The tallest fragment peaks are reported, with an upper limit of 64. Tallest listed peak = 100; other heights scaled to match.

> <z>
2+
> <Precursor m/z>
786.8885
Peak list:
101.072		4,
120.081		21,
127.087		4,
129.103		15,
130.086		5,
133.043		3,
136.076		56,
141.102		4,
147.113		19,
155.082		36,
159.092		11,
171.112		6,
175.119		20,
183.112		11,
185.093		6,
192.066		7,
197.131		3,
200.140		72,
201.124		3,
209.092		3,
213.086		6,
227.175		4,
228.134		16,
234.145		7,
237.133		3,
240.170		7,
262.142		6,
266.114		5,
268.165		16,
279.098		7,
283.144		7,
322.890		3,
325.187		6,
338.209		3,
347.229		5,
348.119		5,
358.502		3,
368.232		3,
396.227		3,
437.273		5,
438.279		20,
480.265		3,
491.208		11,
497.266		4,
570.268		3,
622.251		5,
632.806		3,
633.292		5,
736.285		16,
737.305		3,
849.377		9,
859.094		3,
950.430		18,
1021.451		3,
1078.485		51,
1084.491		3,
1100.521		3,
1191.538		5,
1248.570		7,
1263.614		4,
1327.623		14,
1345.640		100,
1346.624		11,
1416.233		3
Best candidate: NIPGIGATLNMGGDDK
Confidence: 99%
Modified residues: none
Elemental formula: C65H109N19O24S
Matched intensity: 59%
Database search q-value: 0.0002
Protein match: propanoyl-CoA C-acyltransferase (Tb08.26A17.500, Q57XD5)
Species: Trypanosoma brucei
Observed mass: 1571.762 Da
Residues whose order the peaks leave open: N1-I2, G4-I5, G12-D14
Annotated peaks: 127.087 -> internal PG-CO, 129.103 -> y1-H2O, 130.086 -> y1-NH3, 147.113 -> y1, 155.082 -> internal PG, 171.112 -> internal GI, 200.140 -> a2, 228.134 -> b2, 262.142 -> y2, 268.165 -> internal IPG, 325.187 -> b3, 396.227 -> internal PGIGA, 491.208 -> y5, 622.251 -> y6, 736.285 -> y7, 849.377 -> y8, 950.430 -> y9, 1021.451 -> y10, 1078.485 -> y11, 1327.623 -> y14-H2O, 1345.640 -> y14

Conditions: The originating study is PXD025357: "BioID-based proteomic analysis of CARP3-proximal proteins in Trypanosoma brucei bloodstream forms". The specimen is from Trypanosoma brucei. Recorded for this sample: material: cells; time: bloodstream form. Digested with trypsin. Measurements were performed with Q Exactive as the instrument. Multiply charged fragments may be listed at their singly charged m/z, since the data were charge-deconvoluted.